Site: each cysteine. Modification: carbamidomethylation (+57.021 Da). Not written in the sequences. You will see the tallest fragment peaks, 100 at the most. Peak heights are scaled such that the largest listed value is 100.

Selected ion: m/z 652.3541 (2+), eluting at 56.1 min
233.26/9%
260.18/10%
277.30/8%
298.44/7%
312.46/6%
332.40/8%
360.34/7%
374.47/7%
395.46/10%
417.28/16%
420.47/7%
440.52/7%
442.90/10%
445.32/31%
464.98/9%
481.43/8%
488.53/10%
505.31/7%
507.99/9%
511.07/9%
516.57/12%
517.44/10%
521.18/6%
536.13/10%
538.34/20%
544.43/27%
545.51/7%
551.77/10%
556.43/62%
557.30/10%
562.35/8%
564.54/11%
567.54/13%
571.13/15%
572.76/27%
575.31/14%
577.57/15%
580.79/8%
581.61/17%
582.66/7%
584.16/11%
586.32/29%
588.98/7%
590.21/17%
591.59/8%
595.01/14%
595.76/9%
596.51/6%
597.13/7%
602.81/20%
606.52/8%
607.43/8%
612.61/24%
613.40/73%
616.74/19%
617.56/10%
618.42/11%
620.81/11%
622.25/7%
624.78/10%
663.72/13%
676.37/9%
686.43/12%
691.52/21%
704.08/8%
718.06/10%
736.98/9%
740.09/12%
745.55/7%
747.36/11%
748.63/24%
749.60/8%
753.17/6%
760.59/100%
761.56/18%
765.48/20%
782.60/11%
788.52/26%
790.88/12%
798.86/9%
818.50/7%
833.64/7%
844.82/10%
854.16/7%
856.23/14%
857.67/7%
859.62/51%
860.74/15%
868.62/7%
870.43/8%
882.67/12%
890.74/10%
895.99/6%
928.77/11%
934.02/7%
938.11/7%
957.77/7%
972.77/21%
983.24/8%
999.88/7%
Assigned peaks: 332.40 = b3+; 445.32 = b4+; 544.43 = b5+; 545.51 = b5+ iso1; 556.43 = y6+; 557.30 = y6+ iso1; 596.51 = y7-NH3+; 613.40 = y7+; 691.52 = b6+; 760.59 = y8+; 761.56 = y8+ iso1; 859.62 = y9+; 860.74 = y9+ iso1; 972.77 = y10+
Call: APYIVFGPPGTGK (prob. 99%)
Modified residues: none | Mass error: -2.7 ppm | Backbone bonds with an ion: 5 of 12 | Order not shown by the fragments: A1-Y3, P8-K13

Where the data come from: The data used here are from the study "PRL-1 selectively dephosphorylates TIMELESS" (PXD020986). Source organism: Drosophila melanogaster. S2 cells transfected with kinases, tagged TIM/PER and PRL-1 or PRL-1 dsRNA; copper induction, MG132 and cycloheximide; immunoprecipitation, SDS-PAGE band excision, in-gel digestion; LTQ Orbitrap Elite phosphosite identification (Proteome Discoverer msf results). Sample conditions: strain: S2; material: cells, immunoprecipitated gel band. The digesting enzyme was trypsin. Spectra were acquired by CID fragmentation; the instrument was LTQ Orbitrap Elite. Fragment masses are of low resolution, good to about 0.5 m/z.